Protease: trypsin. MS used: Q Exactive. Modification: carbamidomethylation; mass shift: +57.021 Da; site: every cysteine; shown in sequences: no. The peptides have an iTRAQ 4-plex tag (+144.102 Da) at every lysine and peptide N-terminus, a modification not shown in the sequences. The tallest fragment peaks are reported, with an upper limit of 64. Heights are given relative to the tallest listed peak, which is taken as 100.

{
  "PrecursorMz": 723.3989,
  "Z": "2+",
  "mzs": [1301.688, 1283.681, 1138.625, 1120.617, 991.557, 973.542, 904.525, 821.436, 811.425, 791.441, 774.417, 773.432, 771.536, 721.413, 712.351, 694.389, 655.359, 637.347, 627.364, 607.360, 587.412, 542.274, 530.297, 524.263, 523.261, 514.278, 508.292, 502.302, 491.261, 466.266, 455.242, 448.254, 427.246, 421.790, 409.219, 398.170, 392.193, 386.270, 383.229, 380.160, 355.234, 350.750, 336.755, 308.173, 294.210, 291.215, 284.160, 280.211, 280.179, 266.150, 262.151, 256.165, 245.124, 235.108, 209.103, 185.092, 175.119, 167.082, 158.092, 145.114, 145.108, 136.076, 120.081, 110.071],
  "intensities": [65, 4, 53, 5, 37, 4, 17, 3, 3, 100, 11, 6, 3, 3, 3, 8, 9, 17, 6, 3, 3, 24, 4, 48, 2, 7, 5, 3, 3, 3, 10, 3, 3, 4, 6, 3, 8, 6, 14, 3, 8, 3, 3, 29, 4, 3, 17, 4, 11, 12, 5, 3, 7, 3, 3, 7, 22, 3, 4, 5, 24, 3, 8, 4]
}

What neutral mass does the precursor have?
A neutral mass of 1444.783 Da follows from (m/z − 1.00728) × 2.

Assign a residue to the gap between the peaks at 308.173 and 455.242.
They sit 147.069 apart, and that matches phenylalanine (F) (residue mass 147.068).

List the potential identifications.
YFSLPSVVFSR (99%)

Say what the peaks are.
Imm-F 120.081, Imm-Y 136.076, tag ion 145.108, y1-NH3 158.092, internal PS-H2O 167.082, y1 175.119, internal PS 185.092, internal FS 235.108, y2-NH3 245.124, y2 262.151, internal PSV-H2O 266.150, a1 280.179, internal PSV 284.160, b1 308.173, internal PSVV 383.229, y3-NH3 392.193, y3 409.219, a2 427.246, b2 455.242, y4-NH3 491.261, y4 508.292, a3 514.278, b3-H2O 524.263, internal PSVVF 530.297, b3 542.274, y5 607.360, a4 627.364, b4-H2O 637.347, b4 655.359, y6 694.389, y7-H2O 773.432, y7-NH3 774.417, y7 791.441, b6-H2O 821.436, y8 904.525, y9-H2O 973.542, y9 991.557, y10-H2O 1120.617, y10 1138.625

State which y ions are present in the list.
y1, y2, y3, y4, y5, y6, y7, y8, y9 and y10.

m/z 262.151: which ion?
Assignment for m/z 262.151: y2, i.e. the last 2 residues (SR), charge 1+.